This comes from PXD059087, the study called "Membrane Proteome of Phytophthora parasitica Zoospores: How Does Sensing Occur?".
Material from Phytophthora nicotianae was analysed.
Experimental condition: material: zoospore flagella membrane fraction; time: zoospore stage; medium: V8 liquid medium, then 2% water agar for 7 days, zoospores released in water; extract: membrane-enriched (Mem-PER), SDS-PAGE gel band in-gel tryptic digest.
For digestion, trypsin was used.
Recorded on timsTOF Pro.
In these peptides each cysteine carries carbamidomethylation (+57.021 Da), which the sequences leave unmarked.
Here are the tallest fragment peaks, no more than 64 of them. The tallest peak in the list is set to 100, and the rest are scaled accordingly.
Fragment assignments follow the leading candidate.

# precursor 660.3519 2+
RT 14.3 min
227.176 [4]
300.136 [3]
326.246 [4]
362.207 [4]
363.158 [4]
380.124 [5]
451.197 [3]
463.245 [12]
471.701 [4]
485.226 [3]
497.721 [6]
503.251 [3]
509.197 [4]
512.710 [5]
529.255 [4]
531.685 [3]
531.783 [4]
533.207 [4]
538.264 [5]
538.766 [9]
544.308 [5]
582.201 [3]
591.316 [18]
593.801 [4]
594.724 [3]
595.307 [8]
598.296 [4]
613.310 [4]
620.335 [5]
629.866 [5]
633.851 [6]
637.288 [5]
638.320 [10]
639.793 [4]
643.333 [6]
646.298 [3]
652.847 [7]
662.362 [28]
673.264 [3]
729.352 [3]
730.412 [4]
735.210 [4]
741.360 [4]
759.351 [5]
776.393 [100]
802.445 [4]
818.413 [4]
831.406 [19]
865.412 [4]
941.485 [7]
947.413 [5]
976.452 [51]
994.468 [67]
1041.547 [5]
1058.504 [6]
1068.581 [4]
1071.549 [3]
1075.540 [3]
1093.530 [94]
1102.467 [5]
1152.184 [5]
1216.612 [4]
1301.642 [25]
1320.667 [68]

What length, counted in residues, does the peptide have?
Residue count: 11.

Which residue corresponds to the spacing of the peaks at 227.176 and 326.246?
A difference of 99.070 is observed; it matches valine (V), residue mass 99.068.

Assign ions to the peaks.
* 362.207 = y3 +TNK
* 463.245 = y4 +T
* 591.316 = y5 +Q
* 776.393 = y7 +NA
* 994.468 = y8 +W[Dioxidation]
* 1093.530 = y9 +V
* 227.176 = b2 +LI
* 326.246 = b3 +V
* 544.308 = b4 +W[Dioxidation]
* 759.351 = y7-NH3
* 976.452 = y8-H2O
* 538.264 = y9-H2O^2
* 595.307 = y10-NH3^2
* 941.485 = b8-NH3
* 1041.547 = b9-H2O

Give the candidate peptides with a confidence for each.
LIVW[Dioxidation]NAQTTNK (fairly high, 90%)

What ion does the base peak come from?
The peak at m/z 776.393 is the ion y7, which here means the last 7 residues (NAQTTNK), charge 1+.

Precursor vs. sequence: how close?
The theoretical m/z is 660.3513, which gives an error of +0.9 ppm.

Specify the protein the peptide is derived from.
Guanine nucleotide-binding protein subunit beta (L916_20344, W2HXC8), residues 80 to 90; it is shared, with other genes numbering 1.